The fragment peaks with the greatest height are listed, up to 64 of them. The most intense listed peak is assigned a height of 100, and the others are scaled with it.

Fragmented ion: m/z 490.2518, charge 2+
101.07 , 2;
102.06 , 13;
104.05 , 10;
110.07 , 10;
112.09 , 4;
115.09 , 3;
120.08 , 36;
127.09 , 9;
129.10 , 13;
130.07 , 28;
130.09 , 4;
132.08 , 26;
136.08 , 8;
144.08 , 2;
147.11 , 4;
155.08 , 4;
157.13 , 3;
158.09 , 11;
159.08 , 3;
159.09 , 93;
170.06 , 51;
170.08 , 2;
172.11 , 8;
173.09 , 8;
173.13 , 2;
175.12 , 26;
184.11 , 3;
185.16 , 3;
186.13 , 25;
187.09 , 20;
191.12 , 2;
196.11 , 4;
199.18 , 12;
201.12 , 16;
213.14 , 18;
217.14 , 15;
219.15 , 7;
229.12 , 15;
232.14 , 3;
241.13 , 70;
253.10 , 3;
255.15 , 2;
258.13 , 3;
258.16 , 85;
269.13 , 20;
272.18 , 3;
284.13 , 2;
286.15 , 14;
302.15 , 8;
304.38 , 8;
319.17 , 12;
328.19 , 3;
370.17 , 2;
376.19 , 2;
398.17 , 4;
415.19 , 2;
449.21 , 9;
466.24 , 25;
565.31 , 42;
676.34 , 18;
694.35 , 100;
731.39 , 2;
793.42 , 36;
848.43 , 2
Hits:
* WVEVFSGR (99%)
Mods: none | Formula: C46H66N12O12 | Matched intensity: 57%
Matched peaks: 175.12 is y1 +R, 232.14 is y2 +G, 319.17 is y3 +S, 466.24 is y4 +F, 565.31 is y5 +V, 694.35 is y6 +E, 793.42 is y7 +V, 286.15 is b2 +WV, 415.19 is b3 +E, 158.09 is y1-17, 302.15 is y3-17, 449.21 is y4-17, 676.34 is y6-18, 258.16 is a2, 201.12 is internal VE-28, 229.12 is internal VE, 328.19 is internal VEV, 376.19 is internal EVF, 102.06 is imm E, 112.09 is imm R-17, 120.08 is imm F, 159.09 is imm W

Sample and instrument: The sample was prepared from Prorocentrum donghaiense. Sample details: material: cells (field phytoplankton); setting: coastal sea, dinoflagellate bloom area; extract: tryptic peptides, high-pH reversed-phase fraction. The digestion used trypsin. Fragmentation was carried out by HCD, with Q Exactive HF as the instrument.